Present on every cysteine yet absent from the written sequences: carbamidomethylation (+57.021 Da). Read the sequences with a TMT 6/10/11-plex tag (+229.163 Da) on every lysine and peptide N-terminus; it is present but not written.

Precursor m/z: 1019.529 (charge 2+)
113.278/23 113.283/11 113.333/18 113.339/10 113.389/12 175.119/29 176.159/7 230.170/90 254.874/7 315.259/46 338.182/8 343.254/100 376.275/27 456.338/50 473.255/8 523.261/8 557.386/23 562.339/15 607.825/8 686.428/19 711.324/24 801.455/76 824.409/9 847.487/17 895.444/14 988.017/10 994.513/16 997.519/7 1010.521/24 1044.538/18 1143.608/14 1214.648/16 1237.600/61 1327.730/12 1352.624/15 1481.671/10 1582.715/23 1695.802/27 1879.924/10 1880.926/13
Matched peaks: y1 +R = 175.119, y2 +Y = 338.182, y4 +AN = 523.261, y6 +GM = 711.324, y7 +I = 824.409, y8 +A = 895.444, y9 +V = 994.513, y12 +GGE = 1237.600, y13 +D = 1352.624, y14 +E = 1481.671, y15 +T = 1582.715, y16 +L = 1695.802, b1 +I = 343.254, b2 +L = 456.338, b3 +T = 557.386, b4 +E = 686.428, b5 +D = 801.455, b8 +GGE = 1044.538, b9 +V = 1143.608, b10 +A = 1214.648, b11 +I = 1327.730, a1 = 315.259, precursor-H2O^2 = 1010.521, intact tag = 230.170
Putative peptide: ILTEDGGEVAIGMANYR, near certain, 99%
PTMs: only the fixed ones
Calculated monoisotopic mass: 2037.0404 Da
Cleavages seen: 12 of 16
Protein match: Glutamate 5-kinase (proB, A0A6P1ZGX7)
Measured neutral mass: 2037.043 Da
Order not fixed by the main ion series: G6-E8, G12-M13, A14-N15

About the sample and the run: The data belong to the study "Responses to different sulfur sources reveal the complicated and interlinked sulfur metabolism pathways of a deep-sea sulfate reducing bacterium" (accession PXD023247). The analysed material came from Oceanidesulfovibrio marinus. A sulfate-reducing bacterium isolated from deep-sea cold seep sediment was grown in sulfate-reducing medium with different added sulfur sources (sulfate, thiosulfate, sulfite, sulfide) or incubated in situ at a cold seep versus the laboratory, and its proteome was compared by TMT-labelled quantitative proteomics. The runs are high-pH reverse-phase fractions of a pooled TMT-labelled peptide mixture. Digestion: trypsin. MS/MS on Q Exactive Plus, fragmentation by HCD.